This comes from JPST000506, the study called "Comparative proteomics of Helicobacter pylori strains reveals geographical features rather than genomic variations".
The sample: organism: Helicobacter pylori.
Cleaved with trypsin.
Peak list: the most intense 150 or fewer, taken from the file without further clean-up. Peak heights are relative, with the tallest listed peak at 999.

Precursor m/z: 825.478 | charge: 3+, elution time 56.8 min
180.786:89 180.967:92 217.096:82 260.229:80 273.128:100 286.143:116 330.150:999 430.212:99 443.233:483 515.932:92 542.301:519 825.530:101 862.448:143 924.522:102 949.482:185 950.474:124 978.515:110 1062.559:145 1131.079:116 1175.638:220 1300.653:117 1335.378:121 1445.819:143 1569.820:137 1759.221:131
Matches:
1) (+27.99)-MLGLVLLYVGIVLISNGIC(+57.02)GLTK	weak, 40%
Labelled peaks: b2 = 273.13, b3 = 330.15, b4 = 443.23, b5 = 542.30, y8 = 862.45, y9 = 949.48, y10 = 1062.56, y11 = 1175.64